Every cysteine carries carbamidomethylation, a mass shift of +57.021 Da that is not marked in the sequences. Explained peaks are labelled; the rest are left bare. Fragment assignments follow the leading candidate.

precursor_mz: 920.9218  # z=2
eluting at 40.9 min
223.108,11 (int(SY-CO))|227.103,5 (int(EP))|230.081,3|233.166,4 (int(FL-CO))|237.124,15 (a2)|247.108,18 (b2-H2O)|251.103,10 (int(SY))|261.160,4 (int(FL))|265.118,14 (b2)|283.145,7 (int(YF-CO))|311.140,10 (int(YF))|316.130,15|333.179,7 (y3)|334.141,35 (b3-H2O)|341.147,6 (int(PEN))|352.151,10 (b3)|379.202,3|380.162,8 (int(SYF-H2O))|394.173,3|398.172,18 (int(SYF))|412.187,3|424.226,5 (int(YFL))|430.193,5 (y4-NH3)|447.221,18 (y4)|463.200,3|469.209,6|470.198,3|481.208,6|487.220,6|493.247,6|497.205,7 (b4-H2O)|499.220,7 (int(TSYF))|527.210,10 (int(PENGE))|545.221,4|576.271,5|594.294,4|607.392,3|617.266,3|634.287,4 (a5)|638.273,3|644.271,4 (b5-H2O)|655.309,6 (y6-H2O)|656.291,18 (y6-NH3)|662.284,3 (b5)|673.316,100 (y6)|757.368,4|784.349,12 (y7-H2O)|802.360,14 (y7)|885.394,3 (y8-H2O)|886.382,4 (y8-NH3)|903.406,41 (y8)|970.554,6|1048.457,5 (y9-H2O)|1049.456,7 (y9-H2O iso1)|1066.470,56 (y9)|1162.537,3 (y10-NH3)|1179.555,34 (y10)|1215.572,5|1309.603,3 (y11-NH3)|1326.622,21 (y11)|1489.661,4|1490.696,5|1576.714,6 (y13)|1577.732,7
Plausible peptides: {"YTSYFLYTEPENGEK": "99%"}
Elemental formula: C85H117N17O29
Calculated mass: 1839.8203 Da
Intensity explained: 84%
Backbone bonds with an ion: 10 of 14

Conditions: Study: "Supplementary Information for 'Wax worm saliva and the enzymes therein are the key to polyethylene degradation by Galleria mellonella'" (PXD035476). The origin of the sample is Galleria mellonella. The study asks whether wax worm (Galleria mellonella larva) saliva and its enzymes oxidize and depolymerize polyethylene. Saliva proteins were profiled by shotgun proteomics, and fractions from size exclusion and ion exchange chromatography were analysed to narrow down candidate oxidases. Experimental condition: material: saliva; time: larva; medium: beeswax. The digest was prepared with trypsin. MS/MS acquired on Q Exactive HF.